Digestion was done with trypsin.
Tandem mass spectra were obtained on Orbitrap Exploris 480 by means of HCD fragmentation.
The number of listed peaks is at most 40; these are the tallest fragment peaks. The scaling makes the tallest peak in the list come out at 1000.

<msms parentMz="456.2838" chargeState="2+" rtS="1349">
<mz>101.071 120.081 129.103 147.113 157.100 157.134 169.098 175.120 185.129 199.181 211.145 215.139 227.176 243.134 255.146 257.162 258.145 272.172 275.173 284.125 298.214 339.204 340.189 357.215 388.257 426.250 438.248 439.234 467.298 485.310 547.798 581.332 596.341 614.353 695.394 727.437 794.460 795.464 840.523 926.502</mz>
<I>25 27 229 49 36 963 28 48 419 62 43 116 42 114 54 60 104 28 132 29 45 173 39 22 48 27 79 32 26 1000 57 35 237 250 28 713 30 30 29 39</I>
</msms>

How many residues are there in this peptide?
It has 8 residues.

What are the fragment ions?
  147.113 y1
  275.173 y2
  388.257 y3
  485.310 y4
  614.353 y5
  727.437 y6
  840.523 y7
  185.129 b2
  298.214 b3
  129.103 y1-H2O
  257.162 y2-H2O
  258.145 y2-NH3
  467.298 y4-H2O
  596.341 y5-H2O
  157.134 a2
  199.181 internal LL-CO
  211.145 internal PL
  215.139 internal LE-CO
  227.176 internal LL
  243.134 internal LE
  339.204 internal PLQ
  340.189 internal LEP
  101.071 immonium Q

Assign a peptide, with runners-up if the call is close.
#1 ALLEPLQK 99%

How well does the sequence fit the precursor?
Calculated m/z: 456.2817; error: +4.7 ppm.

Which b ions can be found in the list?
b2 and b3.

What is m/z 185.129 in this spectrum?
Identity of m/z 185.129: b2 - the first 2 residues (AL), charge 1+.

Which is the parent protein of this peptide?
Transcription-repair-coupling factor (mfd, A0A1M6CV86, Desulfofundulus thermosubterraneus), residues 3 to 10.